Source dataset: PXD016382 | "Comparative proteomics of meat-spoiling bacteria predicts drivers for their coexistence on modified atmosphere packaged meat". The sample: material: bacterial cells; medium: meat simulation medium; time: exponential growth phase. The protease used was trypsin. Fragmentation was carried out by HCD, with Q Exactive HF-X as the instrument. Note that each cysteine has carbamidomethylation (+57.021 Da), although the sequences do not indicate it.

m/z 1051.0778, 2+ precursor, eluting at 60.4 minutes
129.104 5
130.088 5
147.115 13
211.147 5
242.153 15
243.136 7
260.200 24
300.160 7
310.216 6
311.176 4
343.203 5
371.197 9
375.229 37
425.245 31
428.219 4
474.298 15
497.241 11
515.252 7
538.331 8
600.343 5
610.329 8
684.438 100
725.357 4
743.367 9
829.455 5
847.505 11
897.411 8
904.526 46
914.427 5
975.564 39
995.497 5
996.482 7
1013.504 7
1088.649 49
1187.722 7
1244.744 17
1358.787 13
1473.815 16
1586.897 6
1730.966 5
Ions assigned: y1 at 147.115; y2 at 260.200; y3 at 375.229; y4 at 474.298; y6 at 684.438; y7 at 847.505; y8 at 904.526; y9 at 975.564; y10 at 1088.649; y11 at 1187.722; y12 at 1244.744; y13 at 1358.787; y14 at 1473.815; y15 at 1586.897; y17 at 1730.966; b3 at 242.153; b4 at 371.197; b5 at 428.219; b6 at 515.252; b8 at 743.367; b10 at 914.427; b11 at 1013.504; y1-H2O at 129.104; y1-NH3 at 130.088; b6-H2O at 497.241; b7-H2O at 610.329; b8-H2O at 725.357; b10-NH3 at 897.411; b11-H2O at 995.497; b11-NH3 at 996.482; a4 at 343.203; internal-PL at 211.147; internal-LE at 243.136; internal-GLE at 300.160; internal-PLV at 310.216; internal-PLVD at 425.245; internal-PLVDI at 538.331
Possible peptides:
#1 AGLEGSLDNGVLAGYPLVDIK (prob. 99%)
Chemical formula: C94H153N23O31; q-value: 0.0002; Organism: Carnobacterium divergens